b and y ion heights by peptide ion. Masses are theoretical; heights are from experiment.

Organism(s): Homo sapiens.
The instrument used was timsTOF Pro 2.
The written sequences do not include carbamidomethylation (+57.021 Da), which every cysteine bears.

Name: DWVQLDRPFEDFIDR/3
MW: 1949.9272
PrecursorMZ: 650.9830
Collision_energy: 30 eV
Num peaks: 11
302.114 54 b2
401.182 86 b3
529.241 22 b4
550.298 100 y4
642.325 39 b5
655.312 51 y10^2
665.325 61 y5
711.854 29 y11^2
775.884 44 y12^2
825.418 54 y13^2
1550.760 38 y12

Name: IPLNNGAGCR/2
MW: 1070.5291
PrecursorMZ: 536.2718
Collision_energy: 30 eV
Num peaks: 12
211.144 12 b2
335.150 14 y2
392.171 22 y3
438.271 13 b4
463.208 25 y4
520.230 57 y5
609.336 7 b6
634.273 65 y6
680.373 12 b7
748.315 86 y7
861.400 100 y8
958.452 37 y9

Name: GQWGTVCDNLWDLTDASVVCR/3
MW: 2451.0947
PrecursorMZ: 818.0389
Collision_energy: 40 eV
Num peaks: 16
335.150 10 y2
372.167 30 b3
434.218 44 y3
510.761 38 y9^2
530.236 39 b5
533.286 33 y4
620.318 100 y5
629.304 33 b6
691.356 44 y6
789.335 21 b7
806.383 87 y7
907.430 22 y8
1018.405 15 b9
1020.514 27 y9
1131.489 29 b10
1135.541 40 y10

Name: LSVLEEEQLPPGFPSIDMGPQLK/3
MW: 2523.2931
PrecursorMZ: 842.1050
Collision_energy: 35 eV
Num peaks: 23
260.197 64 y2
413.276 57 b4
451.244 53 y8^2
542.330 22 y5
543.287 100 y10^2
616.821 52 y11^2
673.370 32 y6
693.858 50 y13^2
742.384 73 y14^2
788.397 36 y7
798.926 21 y15^2
800.404 25 b7
862.956 61 y16^2
901.481 28 y8
928.462 47 b8
988.513 18 y9
1041.546 61 b9
1085.566 38 y10
1138.599 8 b10
1232.634 28 y11
1289.656 17 y12
1439.742 16 b13
1483.761 30 y14

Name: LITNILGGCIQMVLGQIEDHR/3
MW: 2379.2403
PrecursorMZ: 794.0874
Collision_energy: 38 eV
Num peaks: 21
227.175 62 b2
312.178 74 y2
427.205 46 y3
442.266 92 b4
555.350 49 b5
556.247 43 y4
668.434 19 b6
669.331 34 y5
719.877 56 y12^2
797.390 56 y6
828.403 100 y14^2
854.411 13 y7
856.914 65 y15^2
913.456 81 y16^2
967.496 44 y8
969.998 36 y17^2
1027.020 34 y18^2
1066.564 25 y9
1077.543 66 y19^2
1197.604 30 y10
1325.663 12 y11

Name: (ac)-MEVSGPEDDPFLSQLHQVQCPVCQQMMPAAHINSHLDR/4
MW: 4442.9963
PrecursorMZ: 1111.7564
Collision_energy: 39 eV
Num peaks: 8
303.101 67 b2
402.169 54 b3
489.201 42 b4
546.223 40 b5
991.507 72 y8
1230.634 12 y11
1268.578 61 b22^2
1348.593 100 b23^2

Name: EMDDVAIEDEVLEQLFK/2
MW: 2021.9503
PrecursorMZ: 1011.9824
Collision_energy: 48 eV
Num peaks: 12
376.117 34 b3
407.265 53 y3
491.144 100 b4
535.324 41 y4
590.213 28 b5
661.250 41 b6
777.451 22 y6
1005.562 29 y8
1120.589 20 y9
1249.631 32 y10
1362.715 29 y11
1433.752 19 y12

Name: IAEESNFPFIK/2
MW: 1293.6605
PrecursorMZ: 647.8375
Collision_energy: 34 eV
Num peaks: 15
260.197 59 y2
314.171 42 b3
407.265 74 y3
443.214 5 b4
504.318 78 y4
530.246 38 b5
644.289 27 b6
651.386 56 y5
765.429 45 y6
791.357 16 b7
852.461 100 y7
981.504 63 y8
1035.478 27 b9
1110.547 79 y9
1181.584 80 y10